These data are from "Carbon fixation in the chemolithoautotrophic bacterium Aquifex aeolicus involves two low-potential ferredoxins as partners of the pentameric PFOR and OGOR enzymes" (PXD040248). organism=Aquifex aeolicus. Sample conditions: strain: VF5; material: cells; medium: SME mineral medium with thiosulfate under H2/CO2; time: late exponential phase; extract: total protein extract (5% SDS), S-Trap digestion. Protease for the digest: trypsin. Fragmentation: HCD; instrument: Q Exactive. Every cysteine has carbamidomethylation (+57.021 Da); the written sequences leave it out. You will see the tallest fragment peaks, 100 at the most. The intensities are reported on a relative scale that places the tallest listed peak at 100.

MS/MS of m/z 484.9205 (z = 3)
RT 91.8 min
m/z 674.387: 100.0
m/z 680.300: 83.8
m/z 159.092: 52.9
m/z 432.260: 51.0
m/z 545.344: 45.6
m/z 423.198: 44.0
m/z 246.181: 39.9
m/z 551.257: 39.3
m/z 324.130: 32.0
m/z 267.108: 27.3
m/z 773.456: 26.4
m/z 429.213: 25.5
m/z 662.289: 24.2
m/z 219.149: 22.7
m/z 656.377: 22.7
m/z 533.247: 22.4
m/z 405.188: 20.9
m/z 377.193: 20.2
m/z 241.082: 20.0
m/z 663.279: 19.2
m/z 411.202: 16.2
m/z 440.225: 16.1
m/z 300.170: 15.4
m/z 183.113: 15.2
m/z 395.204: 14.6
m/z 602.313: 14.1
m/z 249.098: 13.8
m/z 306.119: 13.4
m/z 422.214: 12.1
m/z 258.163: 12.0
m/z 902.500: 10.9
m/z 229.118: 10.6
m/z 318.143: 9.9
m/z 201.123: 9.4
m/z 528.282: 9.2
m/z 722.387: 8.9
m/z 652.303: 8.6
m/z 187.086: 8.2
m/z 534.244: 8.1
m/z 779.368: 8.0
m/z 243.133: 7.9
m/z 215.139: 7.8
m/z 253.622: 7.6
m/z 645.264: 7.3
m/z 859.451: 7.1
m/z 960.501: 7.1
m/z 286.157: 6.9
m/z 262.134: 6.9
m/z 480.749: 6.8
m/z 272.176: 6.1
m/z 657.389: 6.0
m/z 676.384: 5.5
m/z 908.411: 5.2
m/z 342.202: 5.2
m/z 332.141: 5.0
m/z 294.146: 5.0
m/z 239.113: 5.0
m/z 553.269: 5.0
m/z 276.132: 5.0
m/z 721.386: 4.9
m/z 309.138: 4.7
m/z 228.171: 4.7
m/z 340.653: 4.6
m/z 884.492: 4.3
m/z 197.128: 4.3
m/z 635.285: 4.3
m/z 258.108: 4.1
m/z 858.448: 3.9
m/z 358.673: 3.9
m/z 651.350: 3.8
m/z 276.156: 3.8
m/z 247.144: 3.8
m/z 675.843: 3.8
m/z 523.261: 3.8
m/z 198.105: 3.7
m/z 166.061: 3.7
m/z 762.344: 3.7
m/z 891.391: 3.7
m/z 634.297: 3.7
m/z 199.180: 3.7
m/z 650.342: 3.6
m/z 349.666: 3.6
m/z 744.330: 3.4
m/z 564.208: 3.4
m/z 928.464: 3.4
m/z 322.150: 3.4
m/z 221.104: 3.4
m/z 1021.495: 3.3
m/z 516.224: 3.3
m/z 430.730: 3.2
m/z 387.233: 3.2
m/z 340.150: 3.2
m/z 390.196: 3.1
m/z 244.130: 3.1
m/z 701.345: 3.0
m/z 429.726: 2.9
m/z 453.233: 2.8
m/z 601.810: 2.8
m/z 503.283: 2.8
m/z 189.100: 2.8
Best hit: EHGVQEVEIWVK, very high, 99%
Mods: none | Formula: C66H101N17O20 | Calculated mass: 1451.7409 Da | Share of listed intensity explained: 73% | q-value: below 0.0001 | Taxon: Aquifex aeolicus | Observed mass: 1451.740 Da | Order taken from the database: E1-H2, V11-K12
Annotated peaks:
- 159.092: immonium W
- 201.123: int(EV-CO)
- 215.139: int(EI-CO)
- 228.171: y2-H2O
- 229.118: int(EV)
- 239.113: a2
- 243.133: int(EI)
- 246.181: y2
- 249.098: b2-H2O
- 258.108: int(QE)
- 267.108: b2
- 272.176: int(IW-CO)
- 276.132: b5^2
- 286.157: int(WV)
- 300.170: int(IW)
- 306.119: b3-H2O
- 324.130: b3
- 332.141: b6-NH3^2
- 340.653: b6^2
- 342.202: int(VEI)
- 387.233: y6^2
- 395.204: a4
- 405.188: b4-H2O
- 411.202: int(EIW-H2O)
- 422.214: int(HGVQ)
- 423.198: b4
- 429.213: int(EIW)
- 432.260: y3
- 523.261: a5
- 528.282: int(VEIW)
- 533.247: b5-H2O
- 545.344: y4
- 551.257: b5
- 652.303: a6
- 656.377: y5-H2O
- 662.289: b6-H2O
- 663.279: b6-NH3
- 674.387: y5
- 680.300: b6
- 762.344: b7-NH3
- 773.456: y6
- 779.368: b7
- 884.492: y7-H2O
- 891.391: b8-NH3
- 902.500: y7
- 908.411: b8
- 1021.495: b9
Probably mixed in: VFSGVTHAFLNEK, 3+, precursor 483.59. Ions: b2 247.144, y2 276.156, y3 390.196, y4 503.283, y6 721.386, y7 858.448